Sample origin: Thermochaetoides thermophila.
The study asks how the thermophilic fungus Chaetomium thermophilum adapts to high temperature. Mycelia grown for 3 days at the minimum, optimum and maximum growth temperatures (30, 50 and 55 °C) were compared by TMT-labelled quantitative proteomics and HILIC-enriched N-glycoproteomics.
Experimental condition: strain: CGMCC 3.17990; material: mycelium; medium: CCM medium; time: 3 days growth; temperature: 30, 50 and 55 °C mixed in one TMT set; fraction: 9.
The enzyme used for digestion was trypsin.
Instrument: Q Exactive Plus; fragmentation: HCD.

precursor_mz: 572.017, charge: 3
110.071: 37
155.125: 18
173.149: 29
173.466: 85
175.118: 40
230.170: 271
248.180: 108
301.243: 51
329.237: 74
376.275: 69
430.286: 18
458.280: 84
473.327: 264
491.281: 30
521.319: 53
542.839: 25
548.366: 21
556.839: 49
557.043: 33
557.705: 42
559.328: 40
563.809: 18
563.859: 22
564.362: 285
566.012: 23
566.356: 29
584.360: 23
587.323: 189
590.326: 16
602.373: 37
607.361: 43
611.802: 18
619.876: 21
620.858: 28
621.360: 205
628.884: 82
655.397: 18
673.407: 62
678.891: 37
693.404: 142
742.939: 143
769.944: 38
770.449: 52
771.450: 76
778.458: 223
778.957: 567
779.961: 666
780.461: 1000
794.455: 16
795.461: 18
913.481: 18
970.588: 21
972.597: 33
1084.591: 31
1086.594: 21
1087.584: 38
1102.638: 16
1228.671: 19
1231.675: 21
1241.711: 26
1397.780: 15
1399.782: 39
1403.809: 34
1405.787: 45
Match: (+229.16)-VEEPK(+229.16)AEPK(+229.16) (99%)
Mods: a TMT 6/10/11-plex tag on the N-terminus, a TMT 6/10/11-plex tag on K5 and a TMT 6/10/11-plex tag on K9 | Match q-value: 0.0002 | Taxon: Chaetomium thermophilum | Neutral mass: 1713.029 Da
Fragment ions:
| m/z | ion |
|---|---|
| 230.170 | cleaved tag |
| 301.243 | a1 |
| 329.237 | b1 |
| 376.275 | y1 |
| 430.286 | a2 |
| 458.280 | b2 |
| 473.327 | y2 |
| 521.319 | b5++ |
| 556.839 | b6++ |
| 559.328 | a3 |
| 564.362 | y6++ |
| 566.012 | precursor-H2O+++ |
| 584.360 | y3-H2O |
| 587.323 | b3 |
| 602.373 | y3 |
| 619.876 | y7-H2O++ |
| 621.360 | b7++ |
| 628.884 | y7++ |
| 655.397 | y4-H2O |
| 673.407 | y4 |
| 693.404 | y8++ |
| 1241.711 | b7 |